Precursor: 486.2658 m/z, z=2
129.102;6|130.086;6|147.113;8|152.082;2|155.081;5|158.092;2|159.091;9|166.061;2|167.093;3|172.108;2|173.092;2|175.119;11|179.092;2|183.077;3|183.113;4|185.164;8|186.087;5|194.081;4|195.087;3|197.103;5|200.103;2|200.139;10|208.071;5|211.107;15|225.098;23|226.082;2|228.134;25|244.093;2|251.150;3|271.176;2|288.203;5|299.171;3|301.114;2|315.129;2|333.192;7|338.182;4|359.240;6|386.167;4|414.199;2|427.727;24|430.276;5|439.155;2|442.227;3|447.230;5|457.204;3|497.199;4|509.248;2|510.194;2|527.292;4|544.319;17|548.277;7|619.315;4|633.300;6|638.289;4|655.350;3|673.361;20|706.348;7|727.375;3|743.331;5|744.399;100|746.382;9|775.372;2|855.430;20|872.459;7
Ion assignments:
y1: 175.119
y2: 288.203
y3: 359.240
y4: 430.276
y5: 544.319
y6: 673.361
y7: 744.399
y8: 872.459
b2: 228.134
b3: 299.171
y1-17: 158.092
y5-17: 527.292
y6-18: 655.350
y7-17: 727.375
y8-17: 855.430
y8-18(2+): 427.727
b2-17: 211.107
a2: 200.139
a3: 271.176
internal-QA-28: 172.108
internal-NA: 186.087
internal-QA: 200.103
internal-EN-18: 226.082
internal-EN: 244.093
internal-AEN: 315.129
internal-AENA: 386.167
Candidate: VQAENAALR - very high, 99%
Modified residues: none
Molecular formula: C40H70N14O14
Calculated mass: 970.5196 Da
Mass error: -2.6 ppm
Backbone bonds with an ion: 8 of 8
Specificity: one end was not made by the enzyme

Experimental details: This sample is of Marchantia polymorpha origin. The sample was digested using trypsin. Precursors were fragmented using HCD; instrument: Orbitrap Exploris 480.